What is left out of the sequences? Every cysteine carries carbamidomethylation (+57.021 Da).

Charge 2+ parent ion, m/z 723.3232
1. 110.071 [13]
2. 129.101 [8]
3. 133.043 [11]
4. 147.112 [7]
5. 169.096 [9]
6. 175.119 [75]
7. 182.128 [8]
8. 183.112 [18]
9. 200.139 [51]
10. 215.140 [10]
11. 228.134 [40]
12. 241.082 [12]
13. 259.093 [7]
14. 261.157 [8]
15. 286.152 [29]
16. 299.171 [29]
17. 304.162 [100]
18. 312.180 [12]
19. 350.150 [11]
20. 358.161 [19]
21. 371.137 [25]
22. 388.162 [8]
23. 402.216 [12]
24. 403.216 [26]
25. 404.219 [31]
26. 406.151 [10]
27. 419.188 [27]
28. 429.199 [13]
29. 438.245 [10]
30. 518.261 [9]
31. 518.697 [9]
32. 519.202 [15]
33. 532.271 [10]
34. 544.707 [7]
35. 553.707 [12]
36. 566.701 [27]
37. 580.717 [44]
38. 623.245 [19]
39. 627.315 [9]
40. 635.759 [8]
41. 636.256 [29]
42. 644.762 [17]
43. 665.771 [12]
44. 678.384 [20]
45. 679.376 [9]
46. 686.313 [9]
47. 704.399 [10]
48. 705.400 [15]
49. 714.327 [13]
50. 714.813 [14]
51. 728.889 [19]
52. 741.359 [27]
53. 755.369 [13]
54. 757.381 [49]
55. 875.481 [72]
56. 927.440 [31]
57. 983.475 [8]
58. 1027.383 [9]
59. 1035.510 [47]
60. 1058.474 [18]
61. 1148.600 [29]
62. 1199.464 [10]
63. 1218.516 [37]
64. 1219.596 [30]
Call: QVCMWNSVEHR
Confidence in the match: 0.99
Chemical formula: C60H92N20O18S2 | Precursor error: -1.5 ppm | Protein's organism: Bos taurus
Fragment assignments:
| m/z | ion |
|---|---|
| 110.07 | imm(H) |
| 133.04 | imm(C(cam)) |
| 175.12 | y1 |
| 200.14 | a2 |
| 228.13 | b2 |
| 312.18 | y2 |
| 371.14 | b3-NH3 |
| 388.16 | b3 |
| 519.20 | b4 |
| 627.32 | y5 |
| 636.26 | b10^2+ |
| 714.33 | p-H2O^2+ |
| 714.81 | p-NH3^2+ |
| 741.36 | y6 |
| 927.44 | y7 |
| 1058.47 | y8 |
| 1218.52 | y9 |

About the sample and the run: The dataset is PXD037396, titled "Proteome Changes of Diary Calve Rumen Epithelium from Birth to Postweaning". Sample from Bos taurus. The sample: strain: Holstein; material: rumen epithelium. Proteins were digested with trypsin. Instrument = Q Exactive HF; fragmentation = HCD.